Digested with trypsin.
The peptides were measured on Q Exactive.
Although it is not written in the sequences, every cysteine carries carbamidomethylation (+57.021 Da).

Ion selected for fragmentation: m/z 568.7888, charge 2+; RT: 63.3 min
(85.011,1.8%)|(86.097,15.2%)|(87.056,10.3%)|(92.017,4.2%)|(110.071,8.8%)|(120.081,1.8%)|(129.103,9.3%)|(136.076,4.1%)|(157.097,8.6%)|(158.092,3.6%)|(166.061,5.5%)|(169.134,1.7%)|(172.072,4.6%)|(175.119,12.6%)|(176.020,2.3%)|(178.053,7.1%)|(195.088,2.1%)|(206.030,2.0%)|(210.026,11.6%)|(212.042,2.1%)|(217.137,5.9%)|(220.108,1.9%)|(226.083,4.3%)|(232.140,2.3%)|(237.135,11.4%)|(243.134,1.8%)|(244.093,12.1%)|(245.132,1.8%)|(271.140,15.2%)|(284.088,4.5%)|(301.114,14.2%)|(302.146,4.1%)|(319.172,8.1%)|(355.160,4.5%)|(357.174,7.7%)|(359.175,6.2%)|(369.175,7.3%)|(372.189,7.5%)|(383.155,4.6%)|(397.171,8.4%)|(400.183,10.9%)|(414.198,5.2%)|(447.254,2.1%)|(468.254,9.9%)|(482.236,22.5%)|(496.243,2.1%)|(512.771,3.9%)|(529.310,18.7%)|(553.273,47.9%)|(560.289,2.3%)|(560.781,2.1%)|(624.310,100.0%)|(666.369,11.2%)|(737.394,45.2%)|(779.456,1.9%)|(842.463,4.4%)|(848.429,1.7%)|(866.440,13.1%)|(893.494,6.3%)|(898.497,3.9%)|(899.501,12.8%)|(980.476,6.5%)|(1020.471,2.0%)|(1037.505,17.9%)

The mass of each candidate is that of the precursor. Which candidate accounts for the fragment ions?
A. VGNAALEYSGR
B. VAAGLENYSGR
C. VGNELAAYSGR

C, namely VGNELAAYSGR. Matched fragment ions of the b and y series: 9 for A, 5 for B and 13 for C.

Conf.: 99%
Peak annotations: 624.31 y6, 553.27 y5, 737.39 y7, 482.24 y4, 1037.51 y10, 271.14 b3, 86.10 imm(L/I), 301.11 internal-GNE, 866.44 y8, 175.12 y1, 244.09 internal-NE, 400.18 b4, 87.06 imm(N), 129.10 a2, 157.10 b2, 319.17 y3, 357.17 internal-NEL, 372.19 a4, 980.48 y9, 414.20 internal-GNEL, 383.16 b4-NH3, 172.07 internal-GN, 226.08 internal-NE-H2O, 136.08 imm(Y), 302.15 y3-NH3, 158.09 y1-NH3, 232.14 y2, 496.24 b5-NH3, 1020.47 y10-NH3, 243.13 internal-EL, 848.43 y8-H2O
Probable second peptide in the scan: IMNIHPGVTR, 2+, precursor 569.32. Ions: 245.13 b2, 359.18 b3, 529.31 y5, 666.37 y6, 779.46 y7, 893.49 y8